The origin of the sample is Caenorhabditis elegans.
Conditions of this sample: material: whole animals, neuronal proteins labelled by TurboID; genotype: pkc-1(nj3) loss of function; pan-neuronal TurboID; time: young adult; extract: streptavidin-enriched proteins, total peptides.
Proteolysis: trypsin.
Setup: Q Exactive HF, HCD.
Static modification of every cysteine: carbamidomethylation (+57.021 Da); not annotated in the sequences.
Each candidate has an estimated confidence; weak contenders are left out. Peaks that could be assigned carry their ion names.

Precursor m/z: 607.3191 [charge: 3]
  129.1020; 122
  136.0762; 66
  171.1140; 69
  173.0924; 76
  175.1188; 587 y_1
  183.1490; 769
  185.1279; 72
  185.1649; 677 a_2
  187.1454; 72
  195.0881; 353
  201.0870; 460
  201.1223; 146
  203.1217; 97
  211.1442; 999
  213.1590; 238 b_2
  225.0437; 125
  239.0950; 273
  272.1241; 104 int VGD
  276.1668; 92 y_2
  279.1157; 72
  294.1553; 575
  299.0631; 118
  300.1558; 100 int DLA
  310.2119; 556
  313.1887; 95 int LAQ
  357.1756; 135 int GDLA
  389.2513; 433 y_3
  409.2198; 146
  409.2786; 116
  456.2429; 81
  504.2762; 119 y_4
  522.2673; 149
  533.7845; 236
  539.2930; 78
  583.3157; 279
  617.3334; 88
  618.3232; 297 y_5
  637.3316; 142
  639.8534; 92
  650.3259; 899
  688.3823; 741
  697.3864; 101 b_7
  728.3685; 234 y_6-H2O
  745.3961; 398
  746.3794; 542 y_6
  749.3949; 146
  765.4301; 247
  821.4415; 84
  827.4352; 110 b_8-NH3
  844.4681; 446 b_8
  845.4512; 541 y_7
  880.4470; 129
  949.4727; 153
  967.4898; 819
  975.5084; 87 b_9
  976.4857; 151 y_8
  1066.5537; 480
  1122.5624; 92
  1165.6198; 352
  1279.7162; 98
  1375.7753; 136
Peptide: IVGDLAQFMVQNN(deam)LTR (95%)
Modified residues: deamidation on N13 | Calculated mass: 1818.9298 Da | Precursor error: +3.1 ppm | Share of listed intensity explained: 31% | Bonds covered: 10 of 15 | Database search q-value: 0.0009 | Protein match: Pyruvate carboxylase 1 (pyc-1, O17732) | Taxon: Caenorhabditis elegans